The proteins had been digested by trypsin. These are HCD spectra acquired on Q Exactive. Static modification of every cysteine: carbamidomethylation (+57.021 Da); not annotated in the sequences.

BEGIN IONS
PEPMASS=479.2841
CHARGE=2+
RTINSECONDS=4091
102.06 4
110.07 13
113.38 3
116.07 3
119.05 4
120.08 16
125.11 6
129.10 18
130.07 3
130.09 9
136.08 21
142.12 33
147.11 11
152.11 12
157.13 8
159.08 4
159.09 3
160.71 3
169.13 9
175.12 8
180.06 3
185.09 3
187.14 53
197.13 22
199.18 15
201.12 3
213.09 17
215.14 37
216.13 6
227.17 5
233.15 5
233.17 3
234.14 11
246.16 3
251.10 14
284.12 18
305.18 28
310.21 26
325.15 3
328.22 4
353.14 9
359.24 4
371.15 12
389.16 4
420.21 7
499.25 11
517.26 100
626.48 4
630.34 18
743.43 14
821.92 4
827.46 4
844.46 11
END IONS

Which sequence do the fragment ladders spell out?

The precursor, m/z 479.2841 with charge state 2+, has neutral mass 956.554 Da.

Beginning at water plus a proton (19.018), read the y ions from the C-terminus:
y1 147.11: +128.09 = K
y2 234.14: +87.03 = S
y3 305.18: +71.04 = A
y4 420.21: +115.03 = D
y5 517.26: +97.05 = P
y6 630.34: +113.08 = L/I
y7 743.43: +113.09 = L/I
From the last y ion to the whole peptide (MH+): 214.13 = a gap that may be L/I + T (this step gives no order)

Starting from a proton (1.007), the b series reads from the N-terminus:
b2 215.14: +214.13 = a gap that may be L/I + T (this step gives no order)
b3 328.22: +113.08 = L/I

Reading, N- to C-terminus: <gap 214.13>LLPDASK (unresolved stretches are given as masses). Read L as L or I.

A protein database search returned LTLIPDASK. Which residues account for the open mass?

LT accounts for the 214.13 gap (calc. 214.132).
Whole peptide: calculated 956.554 Da, measured 956.554.

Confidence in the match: 0.99
Explained peaks: 147.11 is y1, 234.14 is y2, 305.18 is y3, 420.21 is y4, 517.26 is y5, 630.34 is y6, 743.43 is y7, 215.14 is b2, 328.22 is b3, 129.10 is y1-H2O, 130.09 is y1-NH3, 216.13 is y2-H2O, 499.25 is y5-H2O, 197.13 is b2-H2O, 310.21 is b3-H2O, 187.14 is a2, 159.08 is internal AS, 185.09 is internal PD-CO, 199.18 is internal LI-CO, 213.09 is internal PD, 227.17 is internal LI, 284.12 is internal PDA, 371.15 is internal PDAS